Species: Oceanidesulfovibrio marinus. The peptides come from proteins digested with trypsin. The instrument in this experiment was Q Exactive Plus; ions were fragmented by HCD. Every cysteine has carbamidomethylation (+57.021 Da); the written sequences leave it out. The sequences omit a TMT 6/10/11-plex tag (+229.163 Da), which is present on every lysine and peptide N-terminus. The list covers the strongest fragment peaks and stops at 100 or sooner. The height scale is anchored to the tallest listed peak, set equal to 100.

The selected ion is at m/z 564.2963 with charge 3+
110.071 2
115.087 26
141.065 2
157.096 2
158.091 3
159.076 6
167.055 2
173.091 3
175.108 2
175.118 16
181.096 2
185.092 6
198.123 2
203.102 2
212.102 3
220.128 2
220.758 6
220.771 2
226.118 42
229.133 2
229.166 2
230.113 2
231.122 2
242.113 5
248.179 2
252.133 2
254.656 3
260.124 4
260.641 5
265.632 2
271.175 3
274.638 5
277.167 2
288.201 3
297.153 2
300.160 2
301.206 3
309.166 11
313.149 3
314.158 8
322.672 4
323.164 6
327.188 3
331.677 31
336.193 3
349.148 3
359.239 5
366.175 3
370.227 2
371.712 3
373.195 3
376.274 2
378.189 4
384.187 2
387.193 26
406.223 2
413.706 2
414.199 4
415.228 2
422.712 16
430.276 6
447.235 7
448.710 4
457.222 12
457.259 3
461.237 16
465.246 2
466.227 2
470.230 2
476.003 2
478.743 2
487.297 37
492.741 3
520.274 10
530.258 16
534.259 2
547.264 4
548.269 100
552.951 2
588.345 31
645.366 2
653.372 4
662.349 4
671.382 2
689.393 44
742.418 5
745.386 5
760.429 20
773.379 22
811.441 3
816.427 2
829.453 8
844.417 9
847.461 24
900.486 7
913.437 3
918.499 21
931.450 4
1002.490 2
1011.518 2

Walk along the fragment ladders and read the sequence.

Converting the precursor at m/z 564.2963 (3+) to neutral mass gives 1689.867 Da.

y-ion ladder, read starting at the C-terminus, from H2O plus a proton (19.018):
y1 175.118: +156.100 = R
y2 288.201: +113.083 = L/I
y3 359.239: +71.038 = A
y4 430.276: +71.037 = A
y5 487.297: +57.021 = G
y6 588.345: +101.048 = T
y7 689.393: +101.048 = T
y8 760.429: +71.036 = A
y9 847.461: +87.032 = S
y10 918.499: +71.038 = A
Gap between the last y ion and the whole peptide (MH+): 772.38 = unidentified residues

With a proton (1.007) as the starting point, the b ladder from the N-terminus reads:
b1 301.206: +300.199 = A with the terminal +229.16
b2 461.237: +160.031 = C(+57.02)
b3 548.269: +87.032 = S
b5 773.379: +225.110 = a gap, perhaps P + Q
b6 844.417: +71.038 = A
b7 931.450: +87.033 = S
b8 1002.490: +71.040 = A

Together the steps give ACS<225.110>ASATTGAALR, with each open stretch written as its mass. Mass does not tell L from I, so L stands for either.

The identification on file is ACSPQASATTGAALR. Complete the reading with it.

PQ accounts for the 225.110 gap (calc. 225.111).
Its calculated mass is 1689.867 Da, and the precursor gives 1689.867.

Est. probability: 99%
Peaks accounted for: 141.065 [internal AS-H2O] | 157.096 [internal SP-CO] | 158.091 [y1-NH3] | 159.076 [internal AS] | 173.091 [internal AT] | 175.108 [internal TT-CO] | 175.118 [y1] | 185.092 [internal SP] | 198.123 [internal PQ-CO] | 203.102 [internal TT] | 212.102 [internal ASA-H2O] | 226.118 [internal PQ] | 230.113 [internal ASA] | 242.113 [internal SAT-H2O] | 260.124 [internal SAT] | 271.175 [y2-NH3] | 288.201 [y2] | 297.153 [internal PQA] | 301.206 [b1] | 313.149 [internal SPQ] | 336.193 [y7-H2O++] | 359.239 [y3] | 371.712 [y8-H2O++] | 384.187 [internal SPQA] | 415.228 [y9-H2O++] | 430.276 [y4] | 461.237 [b2] | 487.297 [y5] | 520.274 [a3] | 530.258 [b3-H2O] | 548.269 [b3] | 588.345 [y6] | 671.382 [y7-H2O] | 689.393 [y7] | 742.418 [y8-H2O] | 745.386 [a5] | 760.429 [y8] | 773.379 [b5] | 829.453 [y9-H2O] | 844.417 [b6] | 847.461 [y9] | 900.486 [y10-H2O] | 913.437 [b7-H2O] | 918.499 [y10] | 931.450 [b7] | 1002.490 [b8]